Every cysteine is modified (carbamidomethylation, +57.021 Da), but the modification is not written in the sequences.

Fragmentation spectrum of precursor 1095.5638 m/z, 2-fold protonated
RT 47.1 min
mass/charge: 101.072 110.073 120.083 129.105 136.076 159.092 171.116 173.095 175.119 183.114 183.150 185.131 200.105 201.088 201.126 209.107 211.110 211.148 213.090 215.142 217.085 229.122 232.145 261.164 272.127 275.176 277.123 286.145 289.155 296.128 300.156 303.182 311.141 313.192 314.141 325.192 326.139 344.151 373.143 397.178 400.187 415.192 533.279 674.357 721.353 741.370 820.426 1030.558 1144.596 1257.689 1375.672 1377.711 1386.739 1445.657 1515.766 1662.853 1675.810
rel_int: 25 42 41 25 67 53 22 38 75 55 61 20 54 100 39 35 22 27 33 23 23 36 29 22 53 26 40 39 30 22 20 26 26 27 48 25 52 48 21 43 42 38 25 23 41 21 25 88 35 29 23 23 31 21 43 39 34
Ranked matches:
#1 EVDALFEELNPLVSTTEQR (confident, 99%)
PTMs: none | Theoretical neutral mass: 2189.0852 Da | Error: +12.7 ppm | Protein's organism: Clonorchis sinensis | Neutral mass: 2189.113 Da | Residues the ladder does not order: E1-V2, A4-L5, P11-L12, S14-T15, T16-E17
Annotated peaks: 1030.558 y9+, 175.119 y1+, 326.139 b3-H2O+, 344.151 b3+, 397.178 b4-H2O+, 1515.766 y13+, 120.083 immonium F, 721.353 y6+, 1662.853 y14+, 286.145 y2-NH3+, 201.126 a2+, 415.192 y3-NH3+, 229.122 b2+, 1144.596 y10+, 1386.739 y12+, 1257.689 y11+, 303.182 y2+, 325.192 int. LNP, 533.279 y4+, 820.426 y7+, 101.072 immonium Q, 211.110 b2-H2O+, 300.156 int. DAL

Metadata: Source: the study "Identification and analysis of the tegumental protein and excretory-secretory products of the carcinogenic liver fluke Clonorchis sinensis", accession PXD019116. The study covers Rattus norvegicus and Clonorchis sinensis. Proteome characterisation of adult Clonorchis sinensis liver flukes, a carcinogenic parasite, to find excretory-secretory products, tegument proteins and outer surface proteins. Three fractions were each analysed once: 6-h culture supernatant, sequentially extracted tegument, and surface-biotinylated proteins purified by streptavidin. The sample: time: adult stage. Cleavage enzyme: trypsin. The data come from LTQ Orbitrap Elite.